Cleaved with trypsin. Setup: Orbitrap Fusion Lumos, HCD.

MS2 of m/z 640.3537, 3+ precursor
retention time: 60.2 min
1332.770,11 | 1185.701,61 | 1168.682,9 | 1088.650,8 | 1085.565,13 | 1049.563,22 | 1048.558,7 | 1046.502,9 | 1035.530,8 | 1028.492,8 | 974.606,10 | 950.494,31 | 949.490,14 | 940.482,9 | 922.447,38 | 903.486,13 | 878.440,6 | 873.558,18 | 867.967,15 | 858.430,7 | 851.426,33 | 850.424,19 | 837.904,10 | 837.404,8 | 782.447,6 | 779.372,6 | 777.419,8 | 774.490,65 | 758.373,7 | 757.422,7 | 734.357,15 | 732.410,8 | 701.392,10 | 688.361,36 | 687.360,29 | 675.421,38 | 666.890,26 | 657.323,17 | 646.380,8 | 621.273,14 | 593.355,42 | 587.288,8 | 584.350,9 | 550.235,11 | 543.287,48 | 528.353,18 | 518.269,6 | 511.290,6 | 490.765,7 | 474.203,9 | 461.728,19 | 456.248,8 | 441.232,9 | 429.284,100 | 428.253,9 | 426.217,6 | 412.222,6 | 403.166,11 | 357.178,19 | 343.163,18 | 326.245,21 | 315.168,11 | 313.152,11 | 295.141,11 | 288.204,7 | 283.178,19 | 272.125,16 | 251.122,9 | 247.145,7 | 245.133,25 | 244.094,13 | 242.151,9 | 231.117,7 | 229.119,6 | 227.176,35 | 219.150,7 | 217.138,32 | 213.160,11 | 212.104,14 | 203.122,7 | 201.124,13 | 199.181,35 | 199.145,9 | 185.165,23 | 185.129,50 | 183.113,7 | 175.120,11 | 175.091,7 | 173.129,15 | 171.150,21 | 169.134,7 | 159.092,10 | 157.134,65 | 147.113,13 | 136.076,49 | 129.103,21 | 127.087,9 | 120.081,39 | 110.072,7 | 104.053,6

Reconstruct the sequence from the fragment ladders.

Charge 3+ and m/z 640.3537 put the neutral mass of the precursor at 1918.039 Da.

Starting from water plus a proton (19.018), the y series reads from the C-terminus:
y1 147.113: +128.095 = K
y? 429.284: +282.171 = a stretch that the mass alone does not identify
y? 528.353: +99.069 = V
y? 675.421: +147.068 = F
y? 774.490: +99.069 = V
y? 873.558: +99.068 = V
y? 974.606: +101.048 = T
y? 1088.650: +114.044 = N
y? 1185.701: +97.051 = P
y? 1332.770: +147.069 = F
Going from the last y ion to the whole peptide (MH+): 586.28 = a stretch that the mass alone does not identify

b fragments, read from the N-terminus, starting with one proton (1.007):
b2 185.129: +184.122 = a mass that would fit A + L/I
b3 242.151: +57.022 = G
b4 357.178: +115.027 = D
b5 456.248: +99.070 = V
b6 587.288: +131.040 = M
b7 734.357: +147.069 = F
b? 1046.502: +312.145 = a stretch that the mass alone does not identify

Result: (184.122 Da)GDVMFPNTVVFV(282.171 Da)K, incomplete where a mass is shown.

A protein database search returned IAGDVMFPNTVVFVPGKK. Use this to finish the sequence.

IA accounts for the 184.122 gap (calc. 184.121).
PGK accounts for the 282.171 gap (calc. 282.169).
Calculated mass 1918.039 Da; observed 1918.039 Da.

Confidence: almost certain, 99%
Interpreted peaks: 104.053: M immonium; 120.081: F immonium; 129.103: y1-H2O; 147.113: y1; 157.134: a2; 185.129: b2; 242.151: b3; 244.094: AGD internal; 272.125: GDV internal; 283.178: PGK internal; 295.141: PNT-H2O internal; 313.152: PNT internal; 315.168: NTV internal; 343.163: AGDV internal; 357.178: b4; 403.166: GDVM internal; 412.222: PNTV internal; 428.253: a5; 429.284: y4; 456.248: b5; 511.290: PNTVV internal; 528.353: y5; 584.350: y11-H2O 2+; 587.288: b6; 593.355: y11 2+; 666.890: y12 2+; 675.421: y6; 732.410: y13 2+; 734.357: b7; 774.490: y7; 867.967: y16 2+; 873.558: y8; 903.486: y17 2+; 974.606: y9; 1028.492: b10-H2O; 1046.502: b10; 1088.650: y10; 1168.682: y11-NH3; 1185.701: y11; 1332.770: y12